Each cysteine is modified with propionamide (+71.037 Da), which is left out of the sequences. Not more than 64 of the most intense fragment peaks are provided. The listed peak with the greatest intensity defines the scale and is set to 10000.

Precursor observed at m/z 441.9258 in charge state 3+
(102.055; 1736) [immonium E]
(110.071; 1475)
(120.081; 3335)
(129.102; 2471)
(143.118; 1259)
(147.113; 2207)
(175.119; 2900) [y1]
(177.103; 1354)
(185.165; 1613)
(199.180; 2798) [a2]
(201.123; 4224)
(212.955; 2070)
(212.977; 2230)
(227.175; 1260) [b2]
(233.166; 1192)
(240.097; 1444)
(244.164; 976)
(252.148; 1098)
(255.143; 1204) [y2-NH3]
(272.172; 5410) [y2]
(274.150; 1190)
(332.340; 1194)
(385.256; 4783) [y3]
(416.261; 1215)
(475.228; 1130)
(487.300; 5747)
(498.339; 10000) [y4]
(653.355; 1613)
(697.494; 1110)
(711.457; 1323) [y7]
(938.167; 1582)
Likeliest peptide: ILEQEGGVLLPR
Estimated confidence: 0.99
Alternative assignments: none found
PTMs: none
Elemental formula: C59H102N16O18
Monoisotopic mass: 1322.7558 Da
Error: -0.2 ppm
Cleavages seen: 6 of 11
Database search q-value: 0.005
Source protein: 5-oxoprolinase (OPLAH, Q75WB5)
Residues: 54-65
Protein's organism: Bos taurus
Order not fixed by the main ion series: E3-E5, G6-V8

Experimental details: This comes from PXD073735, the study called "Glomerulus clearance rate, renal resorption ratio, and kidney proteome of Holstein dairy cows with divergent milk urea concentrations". Sample organism: Bos taurus. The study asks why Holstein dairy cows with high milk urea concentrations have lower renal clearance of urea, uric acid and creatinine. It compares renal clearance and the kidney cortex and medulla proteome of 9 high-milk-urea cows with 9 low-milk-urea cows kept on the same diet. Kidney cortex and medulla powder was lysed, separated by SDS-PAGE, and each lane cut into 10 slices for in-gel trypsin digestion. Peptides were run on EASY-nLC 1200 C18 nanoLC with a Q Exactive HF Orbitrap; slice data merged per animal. Experimental condition: strain: German Holstein; material: kidney cortex and medulla; medium: total mixed ration, 15% crude protein. Enzymatic digestion was performed using trypsin. Which instrument? Q Exactive HF.